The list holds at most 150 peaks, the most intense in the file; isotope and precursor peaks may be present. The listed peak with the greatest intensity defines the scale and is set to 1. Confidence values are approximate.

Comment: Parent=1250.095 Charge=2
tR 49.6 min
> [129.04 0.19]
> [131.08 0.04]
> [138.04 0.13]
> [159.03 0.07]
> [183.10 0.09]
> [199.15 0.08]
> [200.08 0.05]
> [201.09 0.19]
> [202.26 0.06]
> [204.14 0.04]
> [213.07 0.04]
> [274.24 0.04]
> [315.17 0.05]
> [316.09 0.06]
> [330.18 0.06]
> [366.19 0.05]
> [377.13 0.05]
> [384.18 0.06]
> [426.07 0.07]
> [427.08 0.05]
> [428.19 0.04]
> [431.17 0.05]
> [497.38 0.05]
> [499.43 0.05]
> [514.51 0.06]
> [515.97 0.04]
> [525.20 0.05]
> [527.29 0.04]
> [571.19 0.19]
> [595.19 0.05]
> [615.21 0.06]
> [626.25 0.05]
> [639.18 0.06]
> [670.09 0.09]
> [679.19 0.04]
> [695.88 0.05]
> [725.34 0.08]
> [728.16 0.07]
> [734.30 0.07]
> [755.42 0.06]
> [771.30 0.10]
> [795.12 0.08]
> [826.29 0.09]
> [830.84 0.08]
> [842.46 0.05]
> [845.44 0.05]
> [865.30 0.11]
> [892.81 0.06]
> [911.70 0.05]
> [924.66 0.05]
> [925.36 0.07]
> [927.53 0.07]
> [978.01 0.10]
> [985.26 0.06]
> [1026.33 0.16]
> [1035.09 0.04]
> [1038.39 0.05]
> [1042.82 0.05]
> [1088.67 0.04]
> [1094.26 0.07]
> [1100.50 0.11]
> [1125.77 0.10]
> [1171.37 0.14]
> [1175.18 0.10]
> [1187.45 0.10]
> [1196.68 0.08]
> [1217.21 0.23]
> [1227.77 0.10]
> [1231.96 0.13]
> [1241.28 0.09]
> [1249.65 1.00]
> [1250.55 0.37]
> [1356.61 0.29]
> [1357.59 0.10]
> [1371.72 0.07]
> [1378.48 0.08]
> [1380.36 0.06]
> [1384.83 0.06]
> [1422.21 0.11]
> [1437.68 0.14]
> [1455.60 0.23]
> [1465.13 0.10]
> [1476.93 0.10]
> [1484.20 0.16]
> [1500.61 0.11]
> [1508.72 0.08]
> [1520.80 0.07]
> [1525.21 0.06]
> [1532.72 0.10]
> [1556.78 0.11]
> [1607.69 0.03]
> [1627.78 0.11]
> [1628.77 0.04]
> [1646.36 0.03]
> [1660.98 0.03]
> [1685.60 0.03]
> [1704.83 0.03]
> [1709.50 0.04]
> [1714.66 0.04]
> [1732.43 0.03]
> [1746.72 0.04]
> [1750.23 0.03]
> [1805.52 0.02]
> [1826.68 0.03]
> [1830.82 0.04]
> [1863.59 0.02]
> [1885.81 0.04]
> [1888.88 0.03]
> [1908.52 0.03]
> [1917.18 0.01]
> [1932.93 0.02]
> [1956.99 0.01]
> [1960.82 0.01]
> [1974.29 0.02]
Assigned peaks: 377.13 y3 +TEK; 571.19 y5 +GH; 771.30 y7 +TV; 842.46 y8 +A; 1100.50 y10 +EE; 1171.37 y11 +A; 1356.61 y13 +GQ; 1455.60 y14 +V; 1556.78 y15 +T; 1627.78 y16 +A; 1885.81 y18 +EE; 1956.99 y19 +A; 201.09 b2 +VT; 129.04 y1-H2O; 183.10 b2-H2O; 525.20 b5-H2O; 725.34 b7-H2O; 925.36 b9-H2O; 1241.28 precursor-H2O++; 1357.59 y13 isotope; 1628.77 y16 isotope
Interpretation: VTVDQAEEATVGQAEEATVGHTEK [0.99]
Modifications: none
Molecular formula: C103H167N29O43
Calculated monoisotopic mass: 2498.1773 Da
Explained intensity: 25%
Bonds covered: 13 of 23
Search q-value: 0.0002
Source protein: A-kinase anchor protein 5 (Akap5, D3YVF0)
Taxon: Mus musculus
Observed mass: 2498.175 Da
Residues whose order the peaks leave open: V1-T2, V3-Q5, G12-Q13, T18-V19, G20-H21, T22-K24

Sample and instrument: Material from Mus musculus was analysed. Conditions of this sample: strain: Swiss; material: brain synaptic membrane fraction; time: postnatal day 15; extract: co-immunoprecipitation, on-bead tryptic digest. Digestion of the proteins employed trypsin. Setup: Orbitrap Fusion, HCD. Fragment tolerance: 0.5 m/z.